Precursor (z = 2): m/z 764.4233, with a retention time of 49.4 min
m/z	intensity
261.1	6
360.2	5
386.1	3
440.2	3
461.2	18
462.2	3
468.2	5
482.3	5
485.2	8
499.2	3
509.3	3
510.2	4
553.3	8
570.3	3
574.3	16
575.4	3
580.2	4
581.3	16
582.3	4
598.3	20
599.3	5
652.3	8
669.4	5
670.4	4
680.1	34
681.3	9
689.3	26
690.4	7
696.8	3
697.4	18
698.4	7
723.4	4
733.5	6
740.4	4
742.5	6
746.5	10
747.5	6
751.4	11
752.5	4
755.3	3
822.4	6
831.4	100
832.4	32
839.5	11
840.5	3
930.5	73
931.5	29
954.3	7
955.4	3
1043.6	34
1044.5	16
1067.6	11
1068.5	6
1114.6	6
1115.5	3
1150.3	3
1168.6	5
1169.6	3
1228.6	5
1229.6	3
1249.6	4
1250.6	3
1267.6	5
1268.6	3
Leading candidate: VAENALVAADITVNK (0.99)
Elemental formula: C66H114N18O23; Monoisotopic mass: 1526.8304 Da; Measured neutral mass: 1526.832 Da; Order not shown by the fragments: V1-E3, N14-K15
Interpreted peaks: 261.1 y2, 360.2 y3, 386.1 a4, 461.2 y4, 462.2 y4 iso1, 468.2 b5-NH3, 485.2 b5, 570.3 a6, 574.3 y5, 575.4 y5 iso1, 580.2 b6-H2O, 581.3 b6-NH3, 582.3 b6-NH3 iso1, 598.3 b6, 599.3 b6 iso1, 669.4 a7, 689.3 y6, 690.4 y6 iso1, 697.4 b7, 698.4 b7 iso1, 740.4 a8, 751.4 b8-NH3, 752.5 b8-NH3 iso1, 822.4 b9-NH3, 831.4 y8, 832.4 y8 iso1, 839.5 b9, 840.5 b9 iso1, 930.5 y9, 931.5 y9 iso1, 954.3 b10, 955.4 b10 iso1, 1043.6 y10, 1044.5 y10 iso1, 1067.6 b11, 1068.5 b11 iso1, 1114.6 y11, 1115.5 y11 iso1, 1168.6 b12, 1169.6 b12 iso1, 1228.6 y12, 1229.6 y12 iso1, 1249.6 b13-H2O, 1267.6 b13, 1268.6 b13 iso1

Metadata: enzyme=trypsin. Precursors were fragmented using CID; instrument: LTQ Orbitrap Velos. MS2 resolution: low (0.5 m/z tolerance).